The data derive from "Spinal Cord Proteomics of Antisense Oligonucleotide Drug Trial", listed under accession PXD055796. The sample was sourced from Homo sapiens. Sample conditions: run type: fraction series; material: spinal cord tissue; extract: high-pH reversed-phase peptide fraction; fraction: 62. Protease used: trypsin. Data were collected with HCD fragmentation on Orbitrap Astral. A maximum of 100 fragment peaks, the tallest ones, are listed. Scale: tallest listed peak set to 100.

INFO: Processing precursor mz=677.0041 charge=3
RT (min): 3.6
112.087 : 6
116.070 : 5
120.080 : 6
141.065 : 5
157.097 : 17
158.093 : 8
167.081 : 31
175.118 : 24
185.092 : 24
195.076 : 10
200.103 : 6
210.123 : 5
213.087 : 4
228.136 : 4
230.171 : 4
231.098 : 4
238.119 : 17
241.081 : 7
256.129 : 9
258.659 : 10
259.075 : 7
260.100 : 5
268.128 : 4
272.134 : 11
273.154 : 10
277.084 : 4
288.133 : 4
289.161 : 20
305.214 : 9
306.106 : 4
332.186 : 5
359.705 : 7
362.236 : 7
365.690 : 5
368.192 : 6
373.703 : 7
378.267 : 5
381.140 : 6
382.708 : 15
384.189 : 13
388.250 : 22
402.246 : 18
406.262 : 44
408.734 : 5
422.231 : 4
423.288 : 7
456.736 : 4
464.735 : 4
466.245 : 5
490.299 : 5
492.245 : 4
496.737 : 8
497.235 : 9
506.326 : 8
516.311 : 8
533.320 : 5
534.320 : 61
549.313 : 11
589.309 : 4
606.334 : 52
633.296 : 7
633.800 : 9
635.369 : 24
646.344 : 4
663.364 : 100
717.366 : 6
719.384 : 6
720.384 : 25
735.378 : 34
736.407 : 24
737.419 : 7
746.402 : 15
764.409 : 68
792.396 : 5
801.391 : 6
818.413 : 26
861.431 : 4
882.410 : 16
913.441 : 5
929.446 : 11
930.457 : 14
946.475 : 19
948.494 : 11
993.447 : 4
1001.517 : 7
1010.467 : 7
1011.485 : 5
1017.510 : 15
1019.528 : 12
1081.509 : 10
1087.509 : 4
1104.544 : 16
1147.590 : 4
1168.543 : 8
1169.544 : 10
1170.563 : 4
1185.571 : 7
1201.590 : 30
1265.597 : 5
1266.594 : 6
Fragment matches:
112.087	Imm-R-NH3
120.080	Imm-F
157.097	int PS-CO
158.093	y1-NH3
167.081	int PS-H2O
175.118	y1
185.092	int PS
200.103	int AQ
213.087	int ET-H2O
228.136	int LN
231.098	int ET
238.119	int PSA-H2O
256.129	int PSA
259.075	int M[Oxidation]E-H2O
272.134	y2-NH3
277.084	int M[Oxidation]E
289.161	y2
305.214	whole tag
368.192	y6(2+)
378.267	a1
384.189	int PSAQ
402.246	y3
406.262	b1
496.737	y8-H2O(2+)
497.235	y8-H2O(2+) isotope
506.326	a2
516.311	b2-H2O
534.320	b2
549.313	y4
589.309	y5-NH3
606.334	y5
633.296	y11(2+)
633.800	y11(2+) isotope
635.369	a3
663.364	b3
717.366	y6-H2O
735.378	y6
746.402	b4-H2O
764.409	b4
818.413	y7-CH4SO
882.410	y7
946.475	y8-CH4SO
948.494	b6
993.447	y8-NH3
1001.517	b7-H2O
1010.467	y8
1017.510	y9-CH4SO
1019.528	b7
1081.509	y9
1104.544	y10-CH4SO
1147.590	b8
1168.543	y10
1169.544	y10 isotope
1201.590	y11-CH4SO
1265.597	y11
1266.594	y11 isotope
Leading candidate: [TMTpro]-TQETPSAQM[Oxidation]EGFLNR (99%)
Explained intensity: 74% | Bonds covered: 14 of 14 | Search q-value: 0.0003 | Source protein: Spectrin beta chain, non-erythrocytic 1 (SPTBN1, Q01082) | Organism: Homo sapiens | Neutral mass: 2027.990 Da | Order taken from the database: none